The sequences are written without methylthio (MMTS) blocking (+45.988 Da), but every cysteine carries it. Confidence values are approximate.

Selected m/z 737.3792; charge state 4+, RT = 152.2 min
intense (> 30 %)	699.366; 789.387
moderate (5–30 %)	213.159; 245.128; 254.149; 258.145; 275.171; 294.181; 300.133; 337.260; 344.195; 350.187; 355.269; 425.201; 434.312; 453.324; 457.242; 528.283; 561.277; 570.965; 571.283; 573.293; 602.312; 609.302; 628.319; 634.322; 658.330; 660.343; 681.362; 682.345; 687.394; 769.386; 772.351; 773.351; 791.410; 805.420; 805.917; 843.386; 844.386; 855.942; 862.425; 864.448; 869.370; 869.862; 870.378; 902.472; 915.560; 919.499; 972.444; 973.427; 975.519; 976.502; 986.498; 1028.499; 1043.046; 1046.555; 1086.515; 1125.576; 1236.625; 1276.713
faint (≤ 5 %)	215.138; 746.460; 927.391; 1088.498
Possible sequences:
1. RQEFVEIKDIVDHTW[Trp->Kynurenin]ALYPPTEQK, high
Molecular formula: C134H204N34O41
Theoretical neutral mass: 2945.4923 Da
Precursor mass error: -1.6 ppm
Share of listed intensity explained: 52%
Source protein: Arrestin-related trafficking adapter 3 (ALY2, P47029)
Residues: 98-121
Species: Saccharomyces cerevisiae
Neutral mass: 2945.488 Da
Order taken from the database: R1-F4, D9-H13, P20-E22, Q23-K24
Annotation: 699.366 [y6+], 789.387 [b6+], 862.425 [y7+], 602.312 [y5+], 902.472 [b7+], 975.519 [y8+], 350.187 [y6++], 1046.555 [y9+], 660.343 [b5+], 570.965 [b14+++], 986.498 [b16++], 681.362 [y6-H2O+], 425.201 [internal PPTE], 1043.046 [b17++], 561.277 [b4+], 344.195 [b8+++], 805.917 [b13++ 13C], 682.345 [y17+++], 805.420 [b13++], 213.159 [internal IV], 634.322 [b15+++], 855.942 [b14++], 258.145 [y2-NH3+], 1236.625 [y10+], 275.171 [y2+]

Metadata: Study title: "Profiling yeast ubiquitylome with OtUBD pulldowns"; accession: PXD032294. The sample originates from Saccharomyces cerevisiae. Experimental condition: material: whole cell lysate, affinity pulldown eluate; medium: YPD; time: mid-exponential phase. enzyme=trypsin. The instrument used was Q Exactive.